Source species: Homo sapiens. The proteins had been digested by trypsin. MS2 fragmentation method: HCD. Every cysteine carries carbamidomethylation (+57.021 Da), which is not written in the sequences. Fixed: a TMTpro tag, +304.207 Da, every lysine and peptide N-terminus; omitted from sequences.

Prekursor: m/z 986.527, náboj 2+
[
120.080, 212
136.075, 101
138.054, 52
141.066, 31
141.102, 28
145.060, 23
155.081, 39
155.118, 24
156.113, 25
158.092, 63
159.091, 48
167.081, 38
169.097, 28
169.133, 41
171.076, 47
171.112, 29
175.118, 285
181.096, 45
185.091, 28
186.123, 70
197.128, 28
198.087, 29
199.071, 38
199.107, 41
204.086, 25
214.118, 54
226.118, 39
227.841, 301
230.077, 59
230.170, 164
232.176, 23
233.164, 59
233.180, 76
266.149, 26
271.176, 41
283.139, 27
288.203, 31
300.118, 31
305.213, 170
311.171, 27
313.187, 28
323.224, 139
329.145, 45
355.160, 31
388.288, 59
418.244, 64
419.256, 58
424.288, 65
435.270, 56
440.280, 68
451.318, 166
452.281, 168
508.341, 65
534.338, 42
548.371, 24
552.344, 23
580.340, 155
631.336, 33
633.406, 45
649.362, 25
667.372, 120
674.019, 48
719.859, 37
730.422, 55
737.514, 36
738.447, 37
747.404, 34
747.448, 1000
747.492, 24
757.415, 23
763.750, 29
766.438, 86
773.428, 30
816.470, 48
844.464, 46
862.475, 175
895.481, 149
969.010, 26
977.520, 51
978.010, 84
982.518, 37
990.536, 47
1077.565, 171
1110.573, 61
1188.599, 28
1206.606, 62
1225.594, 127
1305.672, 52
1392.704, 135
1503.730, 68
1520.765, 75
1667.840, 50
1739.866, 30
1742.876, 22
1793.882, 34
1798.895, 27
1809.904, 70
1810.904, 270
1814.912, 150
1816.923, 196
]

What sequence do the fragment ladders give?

Neutral mass 1971.039 Da (precursor m/z 986.527, 2+).

y series, reading in from the C-terminus, initial value water plus a proton (19.018):
y1 175.118: +156.100 = R
y2 288.203: +113.085 = L/I
y3 435.270: +147.067 = F
y4 534.338: +99.068 = V
y5 633.406: +99.068 = V
y6 747.448: +114.042 = N
y7 862.475: +115.027 = a mass that would fit D
y? 990.536: +128.061 = possibly Q, or A + G
y? 1077.565: +87.029 = S
y? 1206.606: +129.041 = E
y? 1305.672: +99.066 = V
y? 1392.704: +87.032 = S
y? 1520.765: +128.061 = Q
Interval from the last y ion to the full peptide (MH+): 451.28 = F with the terminal +304.21

b ladder, starting at 1.007 for a proton, read from the N-terminus:
b1 452.281: +451.274 = F with the terminal +304.21
b2 580.340: +128.059 = Q
b3 667.372: +87.032 = S
b4 766.438: +99.066 = V
b5 895.481: +129.043 = E
b6 982.518: +87.037 = S
b? 1110.573: +128.055 = possibly Q, or A + G
b? 1225.594: +115.021 = a mass that would fit D

Partial sequence: FQSVES{128.055}{115.021}NVVFLR. L is written for L/I.

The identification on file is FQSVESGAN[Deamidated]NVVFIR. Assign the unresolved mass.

GA accounts for the 128.055 gap (calc. 128.059).
N[Deamidated] accounts for the 115.021 gap (calc. 115.027).
The whole peptide comes to 1971.039 Da, against 1971.039 measured.

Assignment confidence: 99%
Labelled peaks: 175.118 [y1] | 288.203 [y2] | 435.270 [y3] | 534.338 [y4] | 633.406 [y5] | 747.448 [y6] | 862.475 [y7] | 990.536 [y9] | 1077.565 [y10] | 1206.606 [y11] | 1305.672 [y12] | 1392.704 [y13] | 1520.765 [y14] | 452.281 [b1] | 580.340 [b2] | 667.372 [b3] | 766.438 [b4] | 895.481 [b5] | 982.518 [b6] | 1110.573 [b8] | 1225.594 [b9] | 158.092 [y1-NH3] | 271.176 [y2-NH3] | 418.244 [y3-NH3] | 730.422 [y6-NH3] | 1188.599 [y11-H2O] | 1503.730 [y14-NH3] | 649.362 [b3-H2O] | 424.288 [a1] | 552.344 [a2] | 738.447 [a4] | 977.520 [precursor-H2O++] | 978.010 [precursor-NH3++] | 145.060 [int SG] | 186.123 [int NV-CO] | 214.118 [int NV] | 230.077 [int N[Deamidated]N] | 313.187 [int NVV] | 329.145 [int N[Deamidated]NV] | 120.080 [Imm-F] | 305.213 [cleaved tag]